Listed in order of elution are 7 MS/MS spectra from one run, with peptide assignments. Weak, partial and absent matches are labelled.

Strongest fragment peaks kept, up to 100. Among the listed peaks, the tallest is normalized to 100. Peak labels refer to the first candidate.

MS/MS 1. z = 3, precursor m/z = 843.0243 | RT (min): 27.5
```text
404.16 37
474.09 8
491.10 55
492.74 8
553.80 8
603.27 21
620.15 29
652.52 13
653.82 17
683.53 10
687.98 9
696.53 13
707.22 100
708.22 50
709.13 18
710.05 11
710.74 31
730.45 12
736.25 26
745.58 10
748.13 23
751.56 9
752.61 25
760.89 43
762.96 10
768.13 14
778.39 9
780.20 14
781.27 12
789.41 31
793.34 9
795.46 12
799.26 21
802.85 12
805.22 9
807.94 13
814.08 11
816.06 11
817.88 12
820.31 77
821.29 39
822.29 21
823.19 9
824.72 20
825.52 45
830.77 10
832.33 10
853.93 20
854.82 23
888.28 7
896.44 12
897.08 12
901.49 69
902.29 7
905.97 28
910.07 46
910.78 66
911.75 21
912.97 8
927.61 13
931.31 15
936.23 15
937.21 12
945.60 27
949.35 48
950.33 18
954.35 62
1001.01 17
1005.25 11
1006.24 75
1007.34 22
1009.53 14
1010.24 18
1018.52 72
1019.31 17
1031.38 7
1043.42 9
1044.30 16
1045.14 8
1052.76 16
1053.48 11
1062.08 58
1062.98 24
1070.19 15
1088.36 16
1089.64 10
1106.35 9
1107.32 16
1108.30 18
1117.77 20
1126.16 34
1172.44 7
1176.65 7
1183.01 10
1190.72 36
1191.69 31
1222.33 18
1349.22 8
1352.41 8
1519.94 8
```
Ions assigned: 707.22 y(6), 820.31 y(7), 1006.24 y(9), 1018.52 b(19)^2, 901.49 b(17)-H2O^2, 910.78 b(17)^2, 954.35 b(18)^2, 1062.08 b(20)^2, 491.10 y(4), 708.22 y(6) isotope, 949.35 y(8), 760.89 b(14)^2, 821.29 y(7) isotope, 404.16 y(3), 1190.72 b(22)^2, 1126.16 b(21)^2, 710.74 b(13)^2 or y(13)-H2O^2, 789.41 b(15)^2, 620.15 y(5), 905.97 y(16)^2, 1007.34 y(9) isotope, 853.93 b(16)^2, 950.33 y(8) isotope, 1107.32 y(10), 1088.36 b(10), 931.31 y(8)-H2O, 780.20 b(15)-H2O^2, 474.09 y(4)-NH3
Ranked matches:
1) SGENEAQKEDSEDTGELSESQEK with an M+1 precursor: 90%
Order taken from the database: S1-Q7, K8-D10, S11-D13

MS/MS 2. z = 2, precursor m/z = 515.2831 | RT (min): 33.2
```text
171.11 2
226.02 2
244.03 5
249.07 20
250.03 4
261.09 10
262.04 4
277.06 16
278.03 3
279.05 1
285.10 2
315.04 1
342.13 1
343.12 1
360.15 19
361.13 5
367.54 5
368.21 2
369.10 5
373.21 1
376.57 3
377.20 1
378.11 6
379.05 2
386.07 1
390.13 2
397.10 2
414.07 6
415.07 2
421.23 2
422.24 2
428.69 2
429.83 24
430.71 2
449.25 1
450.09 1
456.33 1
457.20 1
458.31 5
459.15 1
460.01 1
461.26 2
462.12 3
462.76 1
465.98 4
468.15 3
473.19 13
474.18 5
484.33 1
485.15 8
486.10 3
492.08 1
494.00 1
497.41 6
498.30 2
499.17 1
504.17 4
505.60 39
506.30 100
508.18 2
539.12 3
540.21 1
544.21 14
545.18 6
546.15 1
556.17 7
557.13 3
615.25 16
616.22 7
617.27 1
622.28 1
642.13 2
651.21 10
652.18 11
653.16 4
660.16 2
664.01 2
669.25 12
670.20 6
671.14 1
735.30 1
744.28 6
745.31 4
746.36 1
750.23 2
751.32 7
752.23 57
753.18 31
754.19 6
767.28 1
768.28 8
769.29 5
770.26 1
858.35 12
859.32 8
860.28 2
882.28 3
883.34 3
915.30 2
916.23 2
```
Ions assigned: 506.30 parent-H2O^2, 669.25 b(7), 652.18 b(7)-NH3, 651.21 b(7)-H2O, 485.15 b(5), 768.28 b(8), 556.17 b(6), 751.32 b(8)-NH3, 670.20 b(7) isotope, 414.07 b(4), 244.03 y(2)-H2O, 361.13 y(3), 474.18 y(4), 769.29 b(8) isotope, 262.04 y(2), 653.16 b(7)-NH3 isotope, 468.15 b(5)-NH3, 539.12 b(6)-NH3, 557.13 b(6) isotope, 486.10 b(5) isotope, 171.11 b(2), 397.10 b(4)-NH3, 415.07 b(4) isotope
Ranked matches:
1) GLNEAAIVN[Deamidated]K: 50%
2) GLN[Deamidated]EAAIVNK: 15%
3) GLNEAAIVNK with an M+1 precursor: 15%
4) something else: 20%

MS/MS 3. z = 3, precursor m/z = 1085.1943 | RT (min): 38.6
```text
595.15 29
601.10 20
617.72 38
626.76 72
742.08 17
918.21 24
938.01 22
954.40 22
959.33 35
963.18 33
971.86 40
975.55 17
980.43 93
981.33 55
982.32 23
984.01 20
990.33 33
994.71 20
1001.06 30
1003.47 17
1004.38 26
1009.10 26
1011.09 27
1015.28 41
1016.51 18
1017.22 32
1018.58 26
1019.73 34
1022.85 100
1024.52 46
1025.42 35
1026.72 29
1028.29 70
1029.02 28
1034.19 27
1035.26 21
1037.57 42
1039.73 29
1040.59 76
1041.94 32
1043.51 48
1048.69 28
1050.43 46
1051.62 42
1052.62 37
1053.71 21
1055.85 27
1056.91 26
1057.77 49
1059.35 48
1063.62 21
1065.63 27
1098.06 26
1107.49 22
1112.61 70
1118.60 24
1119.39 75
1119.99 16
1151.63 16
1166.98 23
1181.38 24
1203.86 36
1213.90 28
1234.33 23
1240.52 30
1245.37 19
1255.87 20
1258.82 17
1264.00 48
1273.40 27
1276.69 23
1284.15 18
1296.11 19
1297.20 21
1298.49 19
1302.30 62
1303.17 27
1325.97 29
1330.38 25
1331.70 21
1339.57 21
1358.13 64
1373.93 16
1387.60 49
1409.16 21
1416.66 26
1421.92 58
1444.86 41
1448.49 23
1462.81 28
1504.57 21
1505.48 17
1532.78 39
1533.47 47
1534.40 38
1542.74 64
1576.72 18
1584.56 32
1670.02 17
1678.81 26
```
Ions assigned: 1022.85 y(27)^3, 1302.30 y(23)^2, 1533.47 y(27)^2, 1203.86 y(10), 959.33 y(8), 990.33 b(18)^2, 1065.63 b(20)-H2O^2, 1416.66 b(13), 1107.49 y(19)^2, 1255.87 b(23)^2, 1576.72 y(28)^2
Ranked matches:
1) TSFEEGTGECEVFSKNHPAPFSKVITFHK: 55%
2) something else: 45%

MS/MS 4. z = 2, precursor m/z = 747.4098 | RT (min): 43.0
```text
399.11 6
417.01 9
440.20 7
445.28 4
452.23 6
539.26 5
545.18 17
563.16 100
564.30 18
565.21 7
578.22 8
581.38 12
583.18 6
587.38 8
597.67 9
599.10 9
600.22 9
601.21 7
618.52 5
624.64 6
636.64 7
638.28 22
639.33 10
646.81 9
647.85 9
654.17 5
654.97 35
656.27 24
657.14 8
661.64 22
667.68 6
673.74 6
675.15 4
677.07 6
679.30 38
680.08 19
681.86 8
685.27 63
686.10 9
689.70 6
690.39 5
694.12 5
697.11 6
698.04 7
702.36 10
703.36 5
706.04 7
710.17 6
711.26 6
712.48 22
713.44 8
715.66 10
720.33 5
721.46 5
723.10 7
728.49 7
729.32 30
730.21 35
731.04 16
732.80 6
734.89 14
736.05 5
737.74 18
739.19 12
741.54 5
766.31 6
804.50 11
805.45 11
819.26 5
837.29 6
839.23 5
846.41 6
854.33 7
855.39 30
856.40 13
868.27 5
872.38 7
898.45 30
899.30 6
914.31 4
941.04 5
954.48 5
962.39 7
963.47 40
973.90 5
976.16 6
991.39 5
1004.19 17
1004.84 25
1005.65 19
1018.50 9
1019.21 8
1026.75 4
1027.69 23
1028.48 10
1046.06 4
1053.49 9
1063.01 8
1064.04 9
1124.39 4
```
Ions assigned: 563.16 y(11)^2, 654.97 y(13)^2, 855.39 b(9), 638.28 y(6), 737.74 parent-H2O^2, 856.40 b(9) isotope, 639.33 y(6) isotope, 1053.49 y(10) or b(11), 720.33 y(7)-NH3
Ranked matches:
1) ALPSASTQVPTPPAR with an M+1 precursor: 95%
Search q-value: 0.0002
Order taken from the database: A1-L2, P3-S4, A5-V9, P10-R15

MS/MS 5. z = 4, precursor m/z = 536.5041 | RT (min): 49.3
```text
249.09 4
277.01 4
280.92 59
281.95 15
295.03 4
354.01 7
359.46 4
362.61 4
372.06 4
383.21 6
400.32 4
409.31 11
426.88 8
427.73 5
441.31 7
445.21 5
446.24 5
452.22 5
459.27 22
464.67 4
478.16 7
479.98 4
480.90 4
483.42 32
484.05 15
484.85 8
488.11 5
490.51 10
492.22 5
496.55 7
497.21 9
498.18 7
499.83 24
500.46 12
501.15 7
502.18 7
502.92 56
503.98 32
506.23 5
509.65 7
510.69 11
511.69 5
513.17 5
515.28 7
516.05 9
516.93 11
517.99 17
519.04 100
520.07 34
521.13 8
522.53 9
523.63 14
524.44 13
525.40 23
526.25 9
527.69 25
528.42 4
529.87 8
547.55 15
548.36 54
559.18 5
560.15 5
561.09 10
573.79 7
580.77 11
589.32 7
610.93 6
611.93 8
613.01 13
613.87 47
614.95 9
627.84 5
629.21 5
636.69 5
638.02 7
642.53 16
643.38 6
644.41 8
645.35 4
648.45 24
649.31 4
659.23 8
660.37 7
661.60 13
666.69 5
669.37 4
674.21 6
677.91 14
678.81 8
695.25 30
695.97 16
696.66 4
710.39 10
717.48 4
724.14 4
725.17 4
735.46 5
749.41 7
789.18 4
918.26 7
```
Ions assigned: 483.42 y(8)^2, 525.40 b(9)^2, 677.91 y(11)^2, 580.77 b(10)-H2O^2, 561.09 b(5), 710.39 b(12)^2, 497.21 y(4), 426.88 y(7)^2
Ranked matches:
1) KMEGDLN[Deamidated]EMEIQLNHANR: 40%
2) KMEGDLNEMEIQ[Deamidated]LNHANR: 40%
3) KMEGDLNEMEIQLN[Deamidated]HANR: 10%

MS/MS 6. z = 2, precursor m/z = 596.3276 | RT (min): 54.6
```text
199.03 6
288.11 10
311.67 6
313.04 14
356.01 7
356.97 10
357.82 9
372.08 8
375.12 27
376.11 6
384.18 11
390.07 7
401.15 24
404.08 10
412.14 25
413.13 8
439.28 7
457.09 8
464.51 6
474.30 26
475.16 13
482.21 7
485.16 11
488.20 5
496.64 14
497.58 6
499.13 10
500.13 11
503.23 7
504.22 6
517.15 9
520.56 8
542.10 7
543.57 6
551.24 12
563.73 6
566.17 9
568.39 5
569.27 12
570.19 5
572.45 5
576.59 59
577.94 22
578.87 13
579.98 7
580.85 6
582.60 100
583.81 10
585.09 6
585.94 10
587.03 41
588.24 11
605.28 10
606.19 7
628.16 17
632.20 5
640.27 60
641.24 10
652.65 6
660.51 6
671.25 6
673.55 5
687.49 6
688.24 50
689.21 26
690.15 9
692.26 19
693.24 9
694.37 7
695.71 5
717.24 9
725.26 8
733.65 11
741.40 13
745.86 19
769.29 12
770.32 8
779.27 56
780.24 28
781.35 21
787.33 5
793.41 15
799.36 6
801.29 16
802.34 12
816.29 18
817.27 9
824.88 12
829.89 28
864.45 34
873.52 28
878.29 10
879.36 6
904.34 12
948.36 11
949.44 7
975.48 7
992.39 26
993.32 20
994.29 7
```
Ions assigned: 779.27 y(7), 587.03 parent-H2O^2, 780.24 y(7) isotope, 375.12 y(3), 992.39 y(9), 474.30 y(4), 412.14 b(4), 993.32 y(9) isotope, 692.26 y(6), 816.29 b(8), 313.04 b(3), 496.64 y(9)^2, 384.18 a(4), 605.28 y(5), 288.11 y(2), 499.13 b(5), 878.29 y(8), 693.24 y(6) isotope, 817.27 b(8) isotope, 717.24 b(7), 413.13 b(4) isotope, 457.09 y(4)-NH3, 482.21 b(5)-NH3, 975.48 y(9)-NH3, 390.07 y(7)^2, 199.03 b(2), 799.36 b(8)-NH3, 376.11 y(3) isotope, 879.36 y(8) isotope
Ranked matches:
1) VVNVSSMVSLR with an M+1 precursor: 85%
2) something else: 15%
Order taken from the database: L10-R11

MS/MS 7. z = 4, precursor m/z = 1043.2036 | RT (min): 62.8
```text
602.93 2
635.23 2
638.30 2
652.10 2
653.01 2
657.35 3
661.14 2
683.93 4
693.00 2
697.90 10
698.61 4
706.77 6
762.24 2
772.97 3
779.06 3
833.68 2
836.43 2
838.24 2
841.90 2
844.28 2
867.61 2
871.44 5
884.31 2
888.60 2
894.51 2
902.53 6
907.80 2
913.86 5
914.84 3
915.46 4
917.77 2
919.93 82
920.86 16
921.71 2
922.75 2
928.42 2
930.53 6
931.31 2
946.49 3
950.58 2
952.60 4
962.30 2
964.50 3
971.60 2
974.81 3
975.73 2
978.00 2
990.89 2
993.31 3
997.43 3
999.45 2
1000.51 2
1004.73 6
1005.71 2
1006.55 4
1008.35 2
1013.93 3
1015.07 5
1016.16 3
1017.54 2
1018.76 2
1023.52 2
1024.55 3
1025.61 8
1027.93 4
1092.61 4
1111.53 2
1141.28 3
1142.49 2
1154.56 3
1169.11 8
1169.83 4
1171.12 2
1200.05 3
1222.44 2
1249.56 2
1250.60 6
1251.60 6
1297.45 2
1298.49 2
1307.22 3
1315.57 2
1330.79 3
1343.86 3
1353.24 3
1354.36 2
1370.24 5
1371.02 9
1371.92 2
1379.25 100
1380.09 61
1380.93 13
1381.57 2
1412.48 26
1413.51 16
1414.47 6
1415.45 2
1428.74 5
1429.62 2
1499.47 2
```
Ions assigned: 1379.25 y(23)^2, 919.93 y(23)^3, 1412.48 b(12), 1371.02 y(23)-NH3^2, 1169.11 y(20)^2, 836.43 b(7)
Ranked matches:
1) KYIQTDSGPYC[Carbamidomethyl]VPC[Carbamidomethyl]YDNTFANTC[Carbamidomethyl]AEC[Carbamidomethyl]QQLIGHDSR with an M+1 precursor: 80%
2) something else: 20%

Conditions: Proteins were subjected to digestion with trypsin. How were the ions fragmented? By CID. Fragment tolerance: 0.5 m/z.